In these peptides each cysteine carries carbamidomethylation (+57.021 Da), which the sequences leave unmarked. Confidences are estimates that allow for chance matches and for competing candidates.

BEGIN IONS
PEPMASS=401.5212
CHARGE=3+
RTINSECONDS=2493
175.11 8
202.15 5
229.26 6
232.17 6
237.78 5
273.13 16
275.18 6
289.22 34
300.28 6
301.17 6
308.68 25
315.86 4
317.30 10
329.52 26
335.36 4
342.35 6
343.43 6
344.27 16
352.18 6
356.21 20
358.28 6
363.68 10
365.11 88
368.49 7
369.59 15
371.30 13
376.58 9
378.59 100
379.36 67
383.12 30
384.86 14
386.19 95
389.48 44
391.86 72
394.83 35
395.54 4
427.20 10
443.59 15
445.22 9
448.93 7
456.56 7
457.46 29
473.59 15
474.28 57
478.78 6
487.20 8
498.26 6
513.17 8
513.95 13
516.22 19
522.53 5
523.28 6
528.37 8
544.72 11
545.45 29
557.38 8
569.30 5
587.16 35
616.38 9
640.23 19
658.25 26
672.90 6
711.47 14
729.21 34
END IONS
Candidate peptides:
  GGDSGAAAAAANGGR, probability 99%
Mods: none | Calculated monoisotopic mass: 1201.5436 Da | Explained intensity: 44% | Bond coverage: 10 of 14 | Source protein: Major ampullate spidroin 3B variant 3 (MaSp3B3, A0A8X6WIM3)
Marked peaks: [(175.11, "y(1)"), (232.17, "y(2)"), (273.13, "y(6)²⁺"), (289.22, "y(3)"), (308.68, "y(7)²⁺"), (317.30, "b(4)"), (329.52, "b(9)²⁺"), (344.27, "y(8)²⁺"), (356.21, "b(5)-H2O or b(10)-H2O²⁺"), (365.11, "b(10)²⁺"), (391.86, "b(11)-H2O²⁺"), (427.20, "b(6)-H2O"), (445.22, "b(6)"), (474.28, "y(5)"), (516.22, "b(7)"), (544.72, "y(13)²⁺"), (587.16, "b(8)"), (616.38, "y(7)"), (640.23, "b(9)-H2O"), (658.25, "b(9)"), (729.21, "b(10)")]

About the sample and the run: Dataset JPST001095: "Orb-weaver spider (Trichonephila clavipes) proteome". The sample originates from Trichonephila clavipes. Sample details: material: dragline silk. The digest was prepared with trypsin. The spectra were recorded on LTQ Orbitrap. MS2 resolution: low (0.5 m/z tolerance).